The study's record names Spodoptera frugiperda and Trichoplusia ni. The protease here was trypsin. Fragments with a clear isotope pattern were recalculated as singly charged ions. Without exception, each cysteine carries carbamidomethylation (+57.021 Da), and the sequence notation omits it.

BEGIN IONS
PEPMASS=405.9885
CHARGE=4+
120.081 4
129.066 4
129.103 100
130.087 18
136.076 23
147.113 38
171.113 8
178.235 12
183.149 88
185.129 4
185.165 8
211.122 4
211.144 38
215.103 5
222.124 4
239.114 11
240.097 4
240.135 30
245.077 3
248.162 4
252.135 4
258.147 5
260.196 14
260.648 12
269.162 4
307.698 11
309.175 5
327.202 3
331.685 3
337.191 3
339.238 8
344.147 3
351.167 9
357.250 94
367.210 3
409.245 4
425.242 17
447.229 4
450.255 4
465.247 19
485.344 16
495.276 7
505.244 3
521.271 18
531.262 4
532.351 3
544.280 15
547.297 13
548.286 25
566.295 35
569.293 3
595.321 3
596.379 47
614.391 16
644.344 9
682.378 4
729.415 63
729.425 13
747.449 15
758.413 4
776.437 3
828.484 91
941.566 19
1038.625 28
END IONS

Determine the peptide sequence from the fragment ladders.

For precursor m/z 405.9885 and charge 4+: neutral mass 1619.925 Da.

y-ion ladder, read starting at the C-terminus, from H2O plus a proton (19.018):
y1 147.113: +128.095 = K
y2 260.196: +113.083 = L/I
y3 357.250: +97.054 = P
y4 485.344: +128.094 = K
y5 614.391: +129.047 = E
y6 729.415: +115.024 = D
y7 828.484: +99.069 = V
y8 941.566: +113.082 = L/I
y9 1038.625: +97.059 = P
Difference between MH+ and the last y ion: 582.31 = a gap (residues unknown)

Reading, N- to C-terminus: [gap 582.31]PLVDEKPLK (unresolved stretches are given as masses). Each L may be isoleucine.

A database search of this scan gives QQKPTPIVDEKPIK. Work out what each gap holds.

QQKPT accounts for the 582.31 gap (calc. 582.313).
The whole peptide comes to 1619.925 Da, against 1619.925 measured.

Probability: 0.99
Assignments: {"129.103": "y1-18", "130.087": "y1-17", "147.113": "y1", "183.149": "PI-28 internal", "211.144": "PI internal", "215.103": "VD internal", "239.114": "b2-18", "240.097": "b2-17", "240.135": "EK-18 internal", "245.077": "DE internal", "258.147": "EK internal", "260.196": "y2", "307.698": "y5^2", "327.202": "KPT internal", "331.685": "b6-18^2", "339.238": "y3-18", "344.147": "VDE internal", "357.250": "y3", "367.210": "b3-18", "409.245": "PTPI internal", "425.242": "PIVD internal", "465.247": "b4-17", "485.344": "y4", "495.276": "b9-18^2", "566.295": "b5-17", "596.379": "y5-18", "614.391": "y5", "682.378": "PIVDEK internal", "729.415": "y6", "776.437": "b7-17", "828.484": "y7", "941.566": "y8", "1038.625": "y9"}